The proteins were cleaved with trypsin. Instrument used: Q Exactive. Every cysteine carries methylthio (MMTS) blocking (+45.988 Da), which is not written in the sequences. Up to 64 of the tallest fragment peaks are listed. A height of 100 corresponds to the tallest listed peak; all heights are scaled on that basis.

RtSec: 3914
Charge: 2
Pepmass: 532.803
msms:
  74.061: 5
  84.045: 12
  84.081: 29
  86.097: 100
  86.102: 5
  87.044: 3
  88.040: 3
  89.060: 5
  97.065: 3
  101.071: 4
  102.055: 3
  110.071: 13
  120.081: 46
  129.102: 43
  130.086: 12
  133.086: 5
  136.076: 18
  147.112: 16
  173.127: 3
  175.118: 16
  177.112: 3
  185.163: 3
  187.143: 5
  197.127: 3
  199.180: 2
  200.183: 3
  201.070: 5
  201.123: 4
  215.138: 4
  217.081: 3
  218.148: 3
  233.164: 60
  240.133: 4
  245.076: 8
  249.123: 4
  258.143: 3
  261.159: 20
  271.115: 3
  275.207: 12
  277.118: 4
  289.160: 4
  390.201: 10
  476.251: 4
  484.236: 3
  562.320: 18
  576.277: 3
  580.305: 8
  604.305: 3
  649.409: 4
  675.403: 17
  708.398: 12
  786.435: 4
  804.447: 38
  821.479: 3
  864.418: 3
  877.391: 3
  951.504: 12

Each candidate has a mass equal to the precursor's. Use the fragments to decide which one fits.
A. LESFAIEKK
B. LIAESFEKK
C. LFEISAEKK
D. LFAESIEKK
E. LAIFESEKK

The answer is C, LFEISAEKK. Matches among the b and y ions: 3 for A, 3 for B, 8 for C, 5 for D and 3 for E.

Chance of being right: 99%
Labelled peaks: immonium E-H2O = 84.045 | immonium K-NH3 = 84.081 | immonium L/I = 86.097 | immonium E = 102.055 | immonium F = 120.081 | y1-H2O = 129.102 | y1-NH3 = 130.086 | y1 = 147.112 | int IS-CO = 173.127 | int IS = 201.123 | a2 = 233.164 | int EK-H2O = 240.133 | int FE-CO = 249.123 | int EK = 258.143 | b2 = 261.159 | y2 = 275.207 | int FE = 277.118 | b3 = 390.201 | y5 = 562.320 | y6 = 675.403 | y7-H2O = 786.435 | y7 = 804.447 | y8 = 951.504